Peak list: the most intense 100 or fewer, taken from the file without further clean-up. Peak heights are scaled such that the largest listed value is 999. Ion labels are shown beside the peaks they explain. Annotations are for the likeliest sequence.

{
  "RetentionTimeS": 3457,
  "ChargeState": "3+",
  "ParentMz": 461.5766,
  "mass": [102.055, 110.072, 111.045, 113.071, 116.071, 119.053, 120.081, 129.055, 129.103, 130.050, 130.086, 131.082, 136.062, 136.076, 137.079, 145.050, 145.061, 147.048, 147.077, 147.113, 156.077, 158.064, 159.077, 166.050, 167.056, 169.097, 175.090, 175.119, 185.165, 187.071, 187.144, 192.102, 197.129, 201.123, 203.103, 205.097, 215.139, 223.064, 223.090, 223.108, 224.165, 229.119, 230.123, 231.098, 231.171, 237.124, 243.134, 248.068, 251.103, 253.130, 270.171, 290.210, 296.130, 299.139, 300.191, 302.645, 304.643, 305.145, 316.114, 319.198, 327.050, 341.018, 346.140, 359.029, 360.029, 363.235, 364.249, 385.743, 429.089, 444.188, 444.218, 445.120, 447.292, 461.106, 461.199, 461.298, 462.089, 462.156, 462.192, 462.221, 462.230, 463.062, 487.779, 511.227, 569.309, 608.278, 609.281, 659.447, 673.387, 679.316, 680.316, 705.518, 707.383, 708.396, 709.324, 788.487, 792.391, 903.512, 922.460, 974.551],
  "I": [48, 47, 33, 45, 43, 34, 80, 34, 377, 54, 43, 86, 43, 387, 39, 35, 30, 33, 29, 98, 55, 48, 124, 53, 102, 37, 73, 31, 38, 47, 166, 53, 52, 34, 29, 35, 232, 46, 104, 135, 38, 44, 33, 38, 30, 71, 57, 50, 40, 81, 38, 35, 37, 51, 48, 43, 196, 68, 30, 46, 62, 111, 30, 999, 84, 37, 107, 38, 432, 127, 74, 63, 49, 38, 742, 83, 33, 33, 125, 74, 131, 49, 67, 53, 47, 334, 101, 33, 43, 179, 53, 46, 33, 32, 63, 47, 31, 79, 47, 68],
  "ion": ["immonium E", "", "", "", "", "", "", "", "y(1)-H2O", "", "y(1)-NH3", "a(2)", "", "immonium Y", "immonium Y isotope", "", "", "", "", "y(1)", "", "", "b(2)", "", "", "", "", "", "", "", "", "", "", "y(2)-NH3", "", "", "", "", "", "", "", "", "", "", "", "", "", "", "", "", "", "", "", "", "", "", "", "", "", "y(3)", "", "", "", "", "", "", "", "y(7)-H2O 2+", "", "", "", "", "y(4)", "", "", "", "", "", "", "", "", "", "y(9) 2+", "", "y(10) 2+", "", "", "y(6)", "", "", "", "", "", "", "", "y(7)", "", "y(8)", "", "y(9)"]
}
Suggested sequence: ASSYADELVKTAK (0.99)
PTMs: none; Molecular formula: C60H99N15O22; Error: -0.7 ppm; Bonds covered: 9 of 12; Observed mass: 1381.708 Da; Specificity: one end was not made by the enzyme; Order not fixed by the main ion series: A1-S2, L8-V9, T11-A12

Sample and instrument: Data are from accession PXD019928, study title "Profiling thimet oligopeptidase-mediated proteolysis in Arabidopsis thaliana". Derived from Arabidopsis thaliana. The sample was digested using trypsin. Data acquired on Q Exactive HF-X.